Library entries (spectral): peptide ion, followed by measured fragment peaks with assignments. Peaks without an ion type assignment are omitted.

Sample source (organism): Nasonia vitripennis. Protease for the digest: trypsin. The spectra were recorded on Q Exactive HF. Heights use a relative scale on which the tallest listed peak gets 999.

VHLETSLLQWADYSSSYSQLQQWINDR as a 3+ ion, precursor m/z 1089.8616
404.187:700 [y3],
517.274:677 [y4],
703.351:789 [y5],
831.418:729 [y6],
893.495:727 [b8],
959.472:999 [y7],
1021.566:845 [b9],
1072.549:857 [y8],
1200.622:419 [y9],
1207.626:400 [b10],
1287.640:633 [y10],
1393.688:595 [b12],
1450.708:354 [y11],
1480.740:439 [b25-H2O^2+],
1711.803:401 [y14],
1856.851:802 [y15-H2O]
Posterior probability: 0.99

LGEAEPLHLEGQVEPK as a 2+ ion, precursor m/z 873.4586
129.102:241 [y1-H2O],
147.112:140 [y1],
171.112:64 [b2],
187.071:68 [int. GE],
201.086:90 [int. EA],
226.155:153 [y2-H2O],
228.134:202 [int. QV],
244.165:999 [y2],
258.109:107 [int. GEA],
300.154:136 [b3],
339.165:86 [int. QVE-H2O],
355.195:144 [y3-H2O],
357.176:78 [int. QVE],
371.190:130 [b4],
387.149:86 [int. GEAE],
414.196:414 [int. EGQV],
500.235:119 [b5],
518.772:70 [y9^2+],
623.840:295 [y11^2+],
657.354:116 [y6],
679.356:59 [y12-H2O^2+],
723.882:79 [y13^2+],
786.399:144 [y7],
788.392:64 [y14^2+],
847.428:166 [b8],
864.443:227 [p-H2O^2+],
899.482:209 [y8],
960.518:97 [b9],
1036.535:201 [y9],
1089.552:91 [b10],
1246.674:697 [y11],
1274.619:143 [b12],
1373.690:116 [b13],
1502.741:470 [b14]
Posterior probability: 0.99